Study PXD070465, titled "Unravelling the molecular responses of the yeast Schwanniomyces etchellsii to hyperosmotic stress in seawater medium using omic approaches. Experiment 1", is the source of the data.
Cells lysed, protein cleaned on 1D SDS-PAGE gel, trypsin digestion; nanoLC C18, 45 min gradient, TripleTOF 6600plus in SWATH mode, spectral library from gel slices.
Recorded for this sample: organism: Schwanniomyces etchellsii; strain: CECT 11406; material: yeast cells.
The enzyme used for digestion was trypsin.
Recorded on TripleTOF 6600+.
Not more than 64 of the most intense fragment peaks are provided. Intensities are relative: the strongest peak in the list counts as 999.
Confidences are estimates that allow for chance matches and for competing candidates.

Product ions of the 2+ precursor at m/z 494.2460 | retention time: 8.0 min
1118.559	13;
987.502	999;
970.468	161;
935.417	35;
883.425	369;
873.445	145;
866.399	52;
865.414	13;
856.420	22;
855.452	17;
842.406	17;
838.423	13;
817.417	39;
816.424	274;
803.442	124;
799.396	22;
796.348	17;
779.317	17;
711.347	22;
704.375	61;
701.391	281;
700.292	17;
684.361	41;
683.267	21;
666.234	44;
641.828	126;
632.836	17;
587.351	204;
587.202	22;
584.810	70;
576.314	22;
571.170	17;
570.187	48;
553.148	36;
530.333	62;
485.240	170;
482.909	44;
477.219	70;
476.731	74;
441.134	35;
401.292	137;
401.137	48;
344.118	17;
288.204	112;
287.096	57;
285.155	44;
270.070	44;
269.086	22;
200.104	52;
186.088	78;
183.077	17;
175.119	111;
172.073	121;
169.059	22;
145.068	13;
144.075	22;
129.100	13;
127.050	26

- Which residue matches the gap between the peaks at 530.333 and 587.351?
  Subtraction gives 57.018, which matches the residue mass of glycine (G) (57.021).

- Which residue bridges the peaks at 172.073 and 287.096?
  Gap 115.023: aspartate (D), residue mass 115.027.

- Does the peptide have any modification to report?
  The answer is no.

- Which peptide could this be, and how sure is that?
  NGDNGEIIR (prob. 0.99)

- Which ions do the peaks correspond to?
  701.391	y6
816.424	y7
587.351	y5
485.240	parent-18^2+
873.445	y8
401.292	y3
172.073	b2
288.204	y2
175.119	y1
530.333	y4
287.096	b3
570.187	b6-17
401.137	b4
270.070	b3-17
684.361	y6-17
441.134	b5-17
144.075	a2
269.086	b3-18
587.202	b6
799.396	y7-17
856.420	y8-17
683.267	b7-17
700.292	b7
796.348	b8-17